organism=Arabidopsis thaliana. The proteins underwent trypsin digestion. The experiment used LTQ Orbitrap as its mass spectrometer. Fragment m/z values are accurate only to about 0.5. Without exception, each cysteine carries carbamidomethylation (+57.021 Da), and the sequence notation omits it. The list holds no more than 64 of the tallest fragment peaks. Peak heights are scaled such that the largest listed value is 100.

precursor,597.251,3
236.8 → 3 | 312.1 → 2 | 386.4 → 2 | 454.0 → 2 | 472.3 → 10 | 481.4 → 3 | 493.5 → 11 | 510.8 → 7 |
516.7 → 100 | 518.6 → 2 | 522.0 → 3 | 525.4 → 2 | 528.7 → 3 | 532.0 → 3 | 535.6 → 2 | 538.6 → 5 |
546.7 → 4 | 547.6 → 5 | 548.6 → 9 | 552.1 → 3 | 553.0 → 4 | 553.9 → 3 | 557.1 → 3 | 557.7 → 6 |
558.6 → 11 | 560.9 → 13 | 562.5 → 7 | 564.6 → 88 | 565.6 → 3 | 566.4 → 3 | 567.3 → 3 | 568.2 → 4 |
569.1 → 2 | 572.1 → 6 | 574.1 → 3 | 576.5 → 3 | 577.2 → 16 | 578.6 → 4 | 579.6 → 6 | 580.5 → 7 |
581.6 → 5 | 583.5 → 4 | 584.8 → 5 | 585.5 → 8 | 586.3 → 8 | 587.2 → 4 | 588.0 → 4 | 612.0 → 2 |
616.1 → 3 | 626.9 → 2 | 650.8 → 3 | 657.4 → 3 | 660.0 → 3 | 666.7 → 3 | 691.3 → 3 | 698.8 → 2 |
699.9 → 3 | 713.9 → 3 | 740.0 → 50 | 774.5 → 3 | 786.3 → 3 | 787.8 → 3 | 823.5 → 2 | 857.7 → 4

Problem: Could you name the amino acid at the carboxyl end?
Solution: The residue is arginine (R).

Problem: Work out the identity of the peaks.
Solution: 472.3 y4, 786.3 y7 +SIN, 740.0 y13²⁺, 312.1 b3 +SGS(ph), 516.7 y14-H3PO4³⁺, 493.5 b9-H2O²⁺ or y13³⁺, 564.6 precursor-H3PO4³⁺

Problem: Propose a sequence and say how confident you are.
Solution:
  SGS(ph)PEEEHASINPAER | good
  S(ph)GSPEEEHASINPAER | speculative
Positional isomers that this scan does not fully resolve.

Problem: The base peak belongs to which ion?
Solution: m/z 516.7 is assigned as y14-H3PO4³⁺, that is, the last 14 residues (SPEEEHASINPAER), charge 3+ after loss of phosphoric acid.